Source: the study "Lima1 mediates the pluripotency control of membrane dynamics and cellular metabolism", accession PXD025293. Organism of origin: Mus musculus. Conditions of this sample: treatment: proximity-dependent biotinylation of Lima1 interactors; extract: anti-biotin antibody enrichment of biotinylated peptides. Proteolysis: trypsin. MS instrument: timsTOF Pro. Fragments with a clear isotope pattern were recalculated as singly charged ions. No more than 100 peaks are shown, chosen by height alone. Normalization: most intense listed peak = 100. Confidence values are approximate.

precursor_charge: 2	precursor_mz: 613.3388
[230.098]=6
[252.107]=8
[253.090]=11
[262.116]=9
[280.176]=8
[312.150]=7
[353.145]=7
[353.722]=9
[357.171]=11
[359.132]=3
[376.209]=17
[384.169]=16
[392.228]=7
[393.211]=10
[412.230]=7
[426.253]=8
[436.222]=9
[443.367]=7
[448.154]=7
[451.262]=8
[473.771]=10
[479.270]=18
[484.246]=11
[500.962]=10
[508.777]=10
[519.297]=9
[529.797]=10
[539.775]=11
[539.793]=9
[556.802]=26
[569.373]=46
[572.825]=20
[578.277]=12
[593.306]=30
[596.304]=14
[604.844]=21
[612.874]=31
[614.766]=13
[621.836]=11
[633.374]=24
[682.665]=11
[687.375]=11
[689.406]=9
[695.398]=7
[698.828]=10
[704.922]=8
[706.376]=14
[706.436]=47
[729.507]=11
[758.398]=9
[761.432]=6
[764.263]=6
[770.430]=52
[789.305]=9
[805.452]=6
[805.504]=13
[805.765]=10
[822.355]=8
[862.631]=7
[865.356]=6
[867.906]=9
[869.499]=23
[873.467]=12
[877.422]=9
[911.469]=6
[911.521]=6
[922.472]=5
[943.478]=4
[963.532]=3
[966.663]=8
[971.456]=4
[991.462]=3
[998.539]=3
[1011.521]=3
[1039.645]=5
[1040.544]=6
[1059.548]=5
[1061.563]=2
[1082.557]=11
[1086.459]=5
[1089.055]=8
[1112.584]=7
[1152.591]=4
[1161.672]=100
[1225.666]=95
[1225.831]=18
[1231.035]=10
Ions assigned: 633.374 -> y5+; 770.430 -> y6+; 869.499 -> y7+; 998.539 -> y8+; 1112.584 -> y9+; 556.802 -> y9++; 357.171 -> b3+; 593.306 -> b5+; 706.376 -> b6+; 805.452 -> b7+; 569.373 -> y5-CH4SO+; 706.436 -> y6-CH4SO+; 805.504 -> y7-CH4SO+; 1225.666 -> precursor+
Sequences that fit: {"LNEVHLVVM(+15.99)R": "99%"}
Modifications: oxidation on M9; Calculated mass: 1224.6649 Da; Explained intensity: 34%; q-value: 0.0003; Species: Mus musculus; Cleavage: one end was not made by the enzyme; Order not shown by the fragments: V8-R10